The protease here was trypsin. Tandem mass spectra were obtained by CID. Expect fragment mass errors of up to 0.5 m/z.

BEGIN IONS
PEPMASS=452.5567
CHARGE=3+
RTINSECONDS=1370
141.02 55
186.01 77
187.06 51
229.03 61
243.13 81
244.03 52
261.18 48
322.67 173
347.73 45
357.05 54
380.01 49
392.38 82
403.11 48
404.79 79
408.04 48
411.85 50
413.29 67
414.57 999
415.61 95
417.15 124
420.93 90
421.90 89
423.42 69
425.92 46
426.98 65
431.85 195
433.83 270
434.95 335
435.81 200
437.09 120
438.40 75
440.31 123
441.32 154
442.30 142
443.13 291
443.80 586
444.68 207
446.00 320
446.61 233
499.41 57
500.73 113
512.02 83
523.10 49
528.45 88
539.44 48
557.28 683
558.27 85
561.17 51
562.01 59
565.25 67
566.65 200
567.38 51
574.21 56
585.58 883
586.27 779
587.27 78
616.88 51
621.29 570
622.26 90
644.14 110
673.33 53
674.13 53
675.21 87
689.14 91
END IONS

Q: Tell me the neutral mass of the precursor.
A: 1354.648 Da; that is (m/z − 1.00728) times 3.

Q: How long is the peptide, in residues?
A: It has 15 residues.

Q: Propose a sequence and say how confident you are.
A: GGAGGADASESLHVK
Assignment confidence: 98%

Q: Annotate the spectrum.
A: b3 at 186.01, b4 at 243.13, b9 2+ at 322.67, y13 3+ at 414.57, y14 3+ at 433.83, parent-H2O 3+ at 446.61, b8 or y11 2+ at 557.28, y12 2+ at 585.58, y13 2+ at 621.29, b9 at 644.14

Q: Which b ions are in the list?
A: b3, b4 and b9.

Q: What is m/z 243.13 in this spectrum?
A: At m/z 243.13: b4, corresponding to the first 4 residues (GGAG), charge 1+.

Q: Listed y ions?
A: y12, y13 and y14.

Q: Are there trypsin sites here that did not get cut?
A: It has none.